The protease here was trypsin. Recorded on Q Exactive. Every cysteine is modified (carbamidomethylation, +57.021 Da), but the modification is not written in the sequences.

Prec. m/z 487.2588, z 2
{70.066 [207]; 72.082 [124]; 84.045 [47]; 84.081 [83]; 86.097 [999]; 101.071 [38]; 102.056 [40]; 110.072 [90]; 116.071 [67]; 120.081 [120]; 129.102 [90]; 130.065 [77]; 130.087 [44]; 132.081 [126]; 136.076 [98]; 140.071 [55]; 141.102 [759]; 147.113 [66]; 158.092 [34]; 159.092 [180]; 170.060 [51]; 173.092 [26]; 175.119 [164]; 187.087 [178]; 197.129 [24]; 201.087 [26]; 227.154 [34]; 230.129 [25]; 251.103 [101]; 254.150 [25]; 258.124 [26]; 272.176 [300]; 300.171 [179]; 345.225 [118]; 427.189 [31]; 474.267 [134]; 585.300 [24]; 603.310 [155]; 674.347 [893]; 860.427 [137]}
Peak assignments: y1 (175.119), y3 (345.225), y4 (474.267), y5 (603.310), y6 (674.347), y7 (860.427), b2 (300.171), y1-NH3 (158.092), y5-H2O (585.300), a2 (272.176), internal AE-CO (173.092), internal AE (201.087), internal WA-CO (230.129), internal WA (258.124), imm(E-H2O) (84.045), imm(L/I) (86.097), imm(E) (102.056), imm(W) (159.092)
Peptide call: LWAEEGIR
Chance of being right: 99%
Modified residues: none
Monoisotopic mass: 972.5029 Da
Intensity explained: 58%
Cleavages seen: 6 of 7
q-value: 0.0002
Precursor neutral mass: 972.503 Da
Order not fixed by the main ion series: G6-I7